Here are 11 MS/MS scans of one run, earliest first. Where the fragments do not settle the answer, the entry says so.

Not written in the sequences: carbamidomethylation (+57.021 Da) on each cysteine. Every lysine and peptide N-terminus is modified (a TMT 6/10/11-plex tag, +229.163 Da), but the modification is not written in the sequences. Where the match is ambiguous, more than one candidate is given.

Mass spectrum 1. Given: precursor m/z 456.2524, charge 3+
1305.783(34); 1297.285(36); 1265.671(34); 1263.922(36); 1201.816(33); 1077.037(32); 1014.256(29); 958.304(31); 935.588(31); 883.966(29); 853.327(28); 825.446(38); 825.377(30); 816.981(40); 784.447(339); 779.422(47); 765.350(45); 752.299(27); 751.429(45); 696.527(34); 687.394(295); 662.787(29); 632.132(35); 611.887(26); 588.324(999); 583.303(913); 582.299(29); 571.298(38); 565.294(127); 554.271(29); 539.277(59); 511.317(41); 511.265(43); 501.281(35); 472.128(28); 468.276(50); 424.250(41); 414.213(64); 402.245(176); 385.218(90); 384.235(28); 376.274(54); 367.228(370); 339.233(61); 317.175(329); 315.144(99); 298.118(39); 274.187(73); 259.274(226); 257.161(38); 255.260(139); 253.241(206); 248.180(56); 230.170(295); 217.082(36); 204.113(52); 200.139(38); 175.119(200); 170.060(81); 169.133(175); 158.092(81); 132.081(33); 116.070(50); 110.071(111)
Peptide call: HTDPVWQVR
ID confidence: 99%
Monoisotopic mass: 1365.7356 Da | Mass error: -0.2 ppm | Share of listed intensity explained: 66% | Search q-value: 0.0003 | Protein: Dynein intermediate chain 1, axonemal (MGAL_10B006669, A0A8B6GJK9) | Observed mass: 1365.735 Da
Peak annotations: 110.071 Imm-H, 158.092 y(1)-NH3, 175.119 y(1), 217.082 int TD, 230.170 tag ion, 257.161 y(2)-NH3, 274.187 y(2), 315.144 int WQ, 339.233 a(1), 367.228 b(1), 384.235 y(3)-H2O, 385.218 y(3)-NH3, 402.245 y(3), 414.213 int VWQ, 468.276 b(2), 511.265 int PVWQ, 565.294 b(3)-H2O, 571.298 y(4)-NH3, 583.303 b(3), 588.324 y(4), 687.394 y(5), 751.429 a(5), 779.422 b(5), 784.447 y(6)

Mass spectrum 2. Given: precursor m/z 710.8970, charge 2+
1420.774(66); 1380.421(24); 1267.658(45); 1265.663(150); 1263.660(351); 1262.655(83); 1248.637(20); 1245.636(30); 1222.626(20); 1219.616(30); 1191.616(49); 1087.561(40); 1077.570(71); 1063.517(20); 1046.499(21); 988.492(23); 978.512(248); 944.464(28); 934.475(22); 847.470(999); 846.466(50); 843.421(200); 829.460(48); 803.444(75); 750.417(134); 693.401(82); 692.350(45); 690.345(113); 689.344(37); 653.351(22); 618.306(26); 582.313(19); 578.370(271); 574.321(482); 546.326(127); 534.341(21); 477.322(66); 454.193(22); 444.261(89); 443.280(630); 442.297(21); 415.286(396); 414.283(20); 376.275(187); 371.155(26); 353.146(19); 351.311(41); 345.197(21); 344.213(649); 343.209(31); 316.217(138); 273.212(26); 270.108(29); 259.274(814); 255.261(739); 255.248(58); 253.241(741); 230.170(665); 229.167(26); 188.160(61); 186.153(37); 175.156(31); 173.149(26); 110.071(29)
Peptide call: NVMPGDTTK
ID confidence: 99%
Monoisotopic mass: 1419.7797 Da | Mass error: -0.2 ppm | Share of listed intensity explained: 57% | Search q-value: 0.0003 | Protein: Outer dense fiber protein 3 (MGAL_10B080979, A0A8B6DGA0) | Observed mass: 1419.779 Da
Peak annotations: 230.170 tag ion, 270.108 int PGD, 316.217 a(1), 344.213 b(1), 371.155 int PGDT, 376.275 y(1), 415.286 a(2), 443.280 b(2), 477.322 y(2), 546.326 a(3), 574.321 b(3), 578.370 y(3), 693.401 y(4), 750.417 y(5), 829.460 y(6)-H2O, 843.421 b(6), 847.470 y(6), 944.464 b(7), 978.512 y(7), 1077.570 y(8), 1420.774 precursor

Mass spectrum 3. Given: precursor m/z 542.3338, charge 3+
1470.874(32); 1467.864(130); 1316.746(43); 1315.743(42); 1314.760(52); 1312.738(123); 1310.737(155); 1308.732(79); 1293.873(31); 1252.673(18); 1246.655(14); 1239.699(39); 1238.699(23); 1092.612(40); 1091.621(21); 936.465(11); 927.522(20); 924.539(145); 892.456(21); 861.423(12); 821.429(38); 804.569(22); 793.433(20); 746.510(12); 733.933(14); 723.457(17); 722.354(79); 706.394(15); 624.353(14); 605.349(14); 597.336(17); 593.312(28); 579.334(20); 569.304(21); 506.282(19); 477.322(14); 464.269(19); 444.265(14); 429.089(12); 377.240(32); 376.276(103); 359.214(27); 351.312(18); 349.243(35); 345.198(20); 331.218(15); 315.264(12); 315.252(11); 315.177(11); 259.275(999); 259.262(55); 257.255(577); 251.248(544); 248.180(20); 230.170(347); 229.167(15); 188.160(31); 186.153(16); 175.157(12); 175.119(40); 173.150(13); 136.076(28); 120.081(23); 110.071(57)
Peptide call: FSEEVAKK
ID confidence: 90%
Monoisotopic mass: 1623.9804 Da | Mass error: -0.5 ppm | Share of listed intensity explained: 17% | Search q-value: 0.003 | Protein: Dynein heavy chain, axonemal (MGAL_10B063050, A0A8B6DPS1) | Observed mass: 1623.980 Da
Peak annotations: 120.081 Imm-F, 230.170 tag ion, 349.243 a(1), 376.276 y(1), 377.240 b(1), 464.269 b(2), 593.312 b(3), 722.354 b(4), 793.433 a(5), 804.569 y(3), 821.429 b(5), 892.456 b(6)

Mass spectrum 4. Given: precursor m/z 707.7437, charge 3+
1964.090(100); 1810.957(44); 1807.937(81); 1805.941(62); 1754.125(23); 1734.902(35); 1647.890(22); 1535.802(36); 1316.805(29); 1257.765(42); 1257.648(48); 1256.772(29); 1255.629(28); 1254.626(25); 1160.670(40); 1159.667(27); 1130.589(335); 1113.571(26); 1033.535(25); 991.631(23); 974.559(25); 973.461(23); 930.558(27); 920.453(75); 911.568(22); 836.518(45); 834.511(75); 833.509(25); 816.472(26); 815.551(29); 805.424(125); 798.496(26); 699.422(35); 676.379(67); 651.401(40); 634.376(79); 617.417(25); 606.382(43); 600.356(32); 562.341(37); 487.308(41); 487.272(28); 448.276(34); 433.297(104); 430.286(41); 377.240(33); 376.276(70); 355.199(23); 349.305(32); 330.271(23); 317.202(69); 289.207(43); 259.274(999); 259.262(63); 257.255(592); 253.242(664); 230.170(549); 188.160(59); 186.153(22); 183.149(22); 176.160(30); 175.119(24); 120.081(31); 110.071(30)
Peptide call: SLGFKPLDENEGK
ID confidence: 99%
Monoisotopic mass: 2120.2086 Da | Mass error: +0.3 ppm | Share of listed intensity explained: 32% | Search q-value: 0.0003 | Protein: Caspase family p20 domain-containing protein (MGAL_10B031483, A0A8B6CGE4) | Observed mass: 2120.209 Da
Peak annotations: 120.081 Imm-F, 230.170 tag ion, 289.207 a(1), 317.202 b(1), 376.276 y(1), 430.286 b(2), 433.297 y(2), 487.308 b(3), 562.341 y(3), 606.382 a(4), 634.376 b(4), 676.379 y(4), 805.424 y(5), 920.453 y(6), 991.631 b(5), 1033.535 y(7), 1113.571 y(8)-NH3, 1130.589 y(8), 1316.805 b(8)

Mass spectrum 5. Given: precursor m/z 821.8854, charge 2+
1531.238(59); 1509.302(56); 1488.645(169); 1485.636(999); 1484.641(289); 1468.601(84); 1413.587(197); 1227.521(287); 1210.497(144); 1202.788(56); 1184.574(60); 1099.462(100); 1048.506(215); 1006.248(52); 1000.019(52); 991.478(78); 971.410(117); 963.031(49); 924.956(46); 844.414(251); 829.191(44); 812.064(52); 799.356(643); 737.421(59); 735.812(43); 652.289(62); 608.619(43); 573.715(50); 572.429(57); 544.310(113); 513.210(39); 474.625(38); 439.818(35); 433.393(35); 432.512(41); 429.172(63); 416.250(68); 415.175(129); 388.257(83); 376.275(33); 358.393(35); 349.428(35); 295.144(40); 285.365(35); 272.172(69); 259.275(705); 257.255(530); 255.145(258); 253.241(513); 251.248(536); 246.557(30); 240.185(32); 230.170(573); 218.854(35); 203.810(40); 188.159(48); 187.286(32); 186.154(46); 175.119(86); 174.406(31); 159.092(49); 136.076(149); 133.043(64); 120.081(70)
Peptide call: WQQGDFGYCPR
ID confidence: 99%
Monoisotopic mass: 1641.7561 Da | Mass error: +0.1 ppm | Share of listed intensity explained: 40% | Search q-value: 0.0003 | Observed mass: 1641.756 Da
Peak annotations: 120.081 Imm-F, 133.043 Imm-C(cam), 136.076 Imm-Y, 159.092 Imm-W, 175.119 y(1), 230.170 tag ion, 255.145 y(2)-NH3, 272.172 y(2), 388.257 a(1), 415.175 y(3)-NH3, 416.250 b(1), 429.172 int QQGD, 544.310 b(2), 652.289 y(5), 799.356 y(6), 844.414 b(5), 971.410 y(8), 991.478 b(6), 1048.506 b(7), 1099.462 y(9), 1210.497 y(10)-NH3, 1227.521 y(10)

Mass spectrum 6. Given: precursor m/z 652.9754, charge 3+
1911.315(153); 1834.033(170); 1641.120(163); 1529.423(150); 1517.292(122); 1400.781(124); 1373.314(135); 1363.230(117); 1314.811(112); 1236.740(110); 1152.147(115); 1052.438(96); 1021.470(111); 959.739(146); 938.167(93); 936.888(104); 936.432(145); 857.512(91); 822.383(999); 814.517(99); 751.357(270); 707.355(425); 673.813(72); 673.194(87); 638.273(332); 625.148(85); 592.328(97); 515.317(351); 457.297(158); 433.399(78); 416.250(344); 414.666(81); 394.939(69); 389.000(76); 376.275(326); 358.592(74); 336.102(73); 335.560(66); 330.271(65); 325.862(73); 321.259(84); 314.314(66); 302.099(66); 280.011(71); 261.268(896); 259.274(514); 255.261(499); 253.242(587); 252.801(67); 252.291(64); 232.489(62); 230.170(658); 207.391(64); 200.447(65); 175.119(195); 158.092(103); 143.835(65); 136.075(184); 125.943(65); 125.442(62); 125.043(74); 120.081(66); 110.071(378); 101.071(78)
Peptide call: FGSADDAQNAISMMNR
ID confidence: 90%
Monoisotopic mass: 1955.9032 Da | Mass error: +0.6 ppm | Share of listed intensity explained: 34% | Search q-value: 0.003 | Protein: RRM domain-containing protein (MGAL_10B088761, A0A8B6H7K9) | Observed mass: 1955.904 Da
Peak annotations: 101.071 Imm-Q, 120.081 Imm-F, 158.092 y(1)-NH3, 175.119 y(1), 230.170 tag ion, 302.099 int ADD, 416.250 b(2)-H2O, 592.328 b(4), 638.273 y(5), 707.355 b(5), 751.357 y(6), 822.383 b(6), 936.432 y(8), 1021.470 b(8)

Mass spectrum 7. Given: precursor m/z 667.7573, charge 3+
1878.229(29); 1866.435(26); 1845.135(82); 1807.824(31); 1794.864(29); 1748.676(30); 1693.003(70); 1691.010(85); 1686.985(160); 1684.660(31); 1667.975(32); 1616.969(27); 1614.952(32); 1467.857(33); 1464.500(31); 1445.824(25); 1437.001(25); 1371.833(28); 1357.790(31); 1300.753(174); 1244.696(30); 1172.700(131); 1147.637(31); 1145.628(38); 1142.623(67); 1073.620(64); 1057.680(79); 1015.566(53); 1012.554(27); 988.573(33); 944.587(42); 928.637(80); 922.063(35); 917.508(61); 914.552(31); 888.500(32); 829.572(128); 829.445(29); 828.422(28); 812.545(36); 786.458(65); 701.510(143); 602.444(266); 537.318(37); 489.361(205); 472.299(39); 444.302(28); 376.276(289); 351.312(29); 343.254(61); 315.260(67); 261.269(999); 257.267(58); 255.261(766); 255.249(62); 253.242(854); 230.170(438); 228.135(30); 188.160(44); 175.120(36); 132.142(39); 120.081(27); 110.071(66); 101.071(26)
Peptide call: LEKDEVQVLLK
ID confidence: 99%
Monoisotopic mass: 2000.2490 Da | Mass error: +0.5 ppm | Share of listed intensity explained: 35% | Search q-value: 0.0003 | Observed mass: 2000.250 Da
Peak annotations: 101.071 Imm-Q, 230.170 tag ion, 315.260 a(1), 343.254 b(1), 376.276 y(1), 444.302 a(2), 472.299 b(2), 489.361 y(2), 537.318 b(5)++, 602.444 y(3), 701.510 y(4), 812.545 y(5)-NH3, 829.572 y(5), 928.637 y(6), 944.587 b(4), 1057.680 y(7), 1073.620 b(5), 1172.700 b(6), 1300.753 b(7)

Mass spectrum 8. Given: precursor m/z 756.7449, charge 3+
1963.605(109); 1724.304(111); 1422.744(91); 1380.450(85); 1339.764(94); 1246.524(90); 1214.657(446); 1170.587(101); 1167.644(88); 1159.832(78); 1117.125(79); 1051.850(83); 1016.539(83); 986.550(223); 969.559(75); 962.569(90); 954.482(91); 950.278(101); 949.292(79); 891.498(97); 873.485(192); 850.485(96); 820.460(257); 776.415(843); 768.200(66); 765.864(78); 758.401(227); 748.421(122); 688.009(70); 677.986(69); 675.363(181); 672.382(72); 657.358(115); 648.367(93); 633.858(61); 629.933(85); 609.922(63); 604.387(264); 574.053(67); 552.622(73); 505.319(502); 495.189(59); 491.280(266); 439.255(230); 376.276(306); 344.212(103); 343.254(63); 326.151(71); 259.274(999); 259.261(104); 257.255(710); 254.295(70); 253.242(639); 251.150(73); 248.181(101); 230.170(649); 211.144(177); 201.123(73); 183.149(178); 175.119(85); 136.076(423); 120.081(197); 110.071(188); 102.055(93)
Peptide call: NFPSTPLLDYASEVEK
ID confidence: 99%
Monoisotopic mass: 2267.2091 Da | Mass error: +1.7 ppm | Share of listed intensity explained: 52% | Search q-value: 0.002 | Protein: ATP-citrate synthase (MGAL_10B008351, A0A8B6DV70) | Observed mass: 2267.213 Da
Peak annotations: 102.055 Imm-E, 120.081 Imm-F, 136.076 Imm-Y, 183.149 int PL-CO, 211.144 int PL, 230.170 tag ion, 344.212 b(1), 376.276 y(1), 439.255 int PLLD, 491.280 b(2), 505.319 y(2), 604.387 y(3), 657.358 b(4)-H2O, 675.363 b(4), 748.421 a(5), 758.401 b(5)-H2O, 776.415 b(5), 820.460 y(5), 873.485 y(6)-H2O, 891.498 y(6), 986.550 b(7), 1214.657 b(9)

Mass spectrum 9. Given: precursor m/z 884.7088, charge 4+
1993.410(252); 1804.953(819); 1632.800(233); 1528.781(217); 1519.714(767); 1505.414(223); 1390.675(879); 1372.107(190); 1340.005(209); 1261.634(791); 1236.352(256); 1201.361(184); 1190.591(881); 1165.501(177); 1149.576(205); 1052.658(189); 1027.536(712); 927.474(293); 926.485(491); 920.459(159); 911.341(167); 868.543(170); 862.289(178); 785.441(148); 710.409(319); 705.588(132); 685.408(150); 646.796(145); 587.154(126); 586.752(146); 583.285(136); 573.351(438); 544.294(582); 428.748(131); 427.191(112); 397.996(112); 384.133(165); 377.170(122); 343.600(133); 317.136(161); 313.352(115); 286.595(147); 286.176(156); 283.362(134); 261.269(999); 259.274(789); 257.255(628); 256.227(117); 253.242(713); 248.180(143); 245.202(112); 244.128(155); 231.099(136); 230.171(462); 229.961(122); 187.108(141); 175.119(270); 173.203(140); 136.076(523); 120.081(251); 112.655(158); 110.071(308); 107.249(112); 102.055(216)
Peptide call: NAEIGNKDFELDVLEEAYTSEHWLVR
ID confidence: 90%
Monoisotopic mass: 3534.8037 Da | Mass error: +0.7 ppm | Share of listed intensity explained: 47% | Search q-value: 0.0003 | Protein: Dolichyl-diphosphooligosaccharide--protein glycosyltransferase subunit STT3A (MGAL_10B015109, A0A8B6H044) | Observed mass: 3534.806 Da
Peak annotations: 102.055 Imm-E, 110.071 Imm-H, 120.081 Imm-F, 136.076 Imm-Y, 175.119 y(1), 230.171 tag ion, 544.294 b(3), 573.351 y(4), 710.409 y(5), 926.485 y(7), 1027.536 y(8), 1190.591 y(9), 1261.634 y(10), 1390.675 y(11), 1519.714 y(12), 1632.800 y(13), 1804.953 b(12)

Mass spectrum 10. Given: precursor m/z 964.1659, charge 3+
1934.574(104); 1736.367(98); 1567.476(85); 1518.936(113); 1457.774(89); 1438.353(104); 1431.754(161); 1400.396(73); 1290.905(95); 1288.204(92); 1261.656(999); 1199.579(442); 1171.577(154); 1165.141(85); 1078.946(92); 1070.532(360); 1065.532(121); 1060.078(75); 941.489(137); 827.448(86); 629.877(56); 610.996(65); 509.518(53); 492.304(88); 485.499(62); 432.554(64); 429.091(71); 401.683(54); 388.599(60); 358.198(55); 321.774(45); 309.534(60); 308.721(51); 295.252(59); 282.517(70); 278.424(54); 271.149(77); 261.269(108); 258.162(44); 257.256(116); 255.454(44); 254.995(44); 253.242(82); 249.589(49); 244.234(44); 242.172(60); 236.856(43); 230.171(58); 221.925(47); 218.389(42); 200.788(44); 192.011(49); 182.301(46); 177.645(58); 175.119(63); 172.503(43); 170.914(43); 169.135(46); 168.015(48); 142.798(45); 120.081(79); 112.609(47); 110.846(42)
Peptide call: YVTFSGGEELFGLPVTQYQELQR
ID confidence: 90%
Monoisotopic mass: 2889.4752 Da | Mass error: +0.2 ppm | Share of listed intensity explained: 45% | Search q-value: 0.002 | Protein: Dynein heavy chain, axonemal (MGAL_10B085544, A0A8B6FT09) | Observed mass: 2889.476 Da
Peak annotations: 120.081 Imm-F, 175.119 y(1), 230.171 tag ion, 492.304 b(2), 827.448 b(5), 941.489 b(7), 1065.532 y(8), 1070.532 b(8), 1171.577 a(9), 1199.579 b(9), 1261.656 y(10), 1431.754 y(12)

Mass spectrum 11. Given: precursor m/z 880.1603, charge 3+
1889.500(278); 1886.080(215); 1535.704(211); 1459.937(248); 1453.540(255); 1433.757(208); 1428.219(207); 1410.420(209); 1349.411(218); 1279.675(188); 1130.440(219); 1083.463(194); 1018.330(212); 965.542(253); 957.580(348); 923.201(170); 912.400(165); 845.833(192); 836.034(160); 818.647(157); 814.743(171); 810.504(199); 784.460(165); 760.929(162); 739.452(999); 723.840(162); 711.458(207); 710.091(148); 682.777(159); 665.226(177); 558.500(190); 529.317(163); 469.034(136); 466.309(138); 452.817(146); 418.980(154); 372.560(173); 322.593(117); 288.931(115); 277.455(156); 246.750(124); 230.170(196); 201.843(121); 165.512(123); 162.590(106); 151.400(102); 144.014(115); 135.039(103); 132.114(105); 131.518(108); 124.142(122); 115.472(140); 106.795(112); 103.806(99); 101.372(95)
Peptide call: IGEPLPETSTVNDVFLVIPNVR
ID confidence: 60%
Observed mass: 2637.459 Da
Peak annotations: 230.170 tag ion, 529.317 b(3), 711.458 a(5), 739.452 b(5), 810.504 y(7), 957.580 y(8), 965.542 b(7)

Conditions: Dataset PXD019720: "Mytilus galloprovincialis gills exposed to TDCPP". The sample analysed here came from Mytilus galloprovincialis. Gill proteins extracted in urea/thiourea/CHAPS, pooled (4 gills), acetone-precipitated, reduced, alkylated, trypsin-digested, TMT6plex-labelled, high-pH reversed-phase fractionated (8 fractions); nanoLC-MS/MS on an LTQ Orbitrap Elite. Recorded for this sample: run type: fraction series; material: gills; mixed conditions: control, solvent control (acetone) and TDCPP 10 µg/L at 7 and 28 days; extract: high pH reversed-phase peptide fraction; fraction: fraction 5. Digestion: trypsin. Instrument of acquisition: LTQ Orbitrap Elite.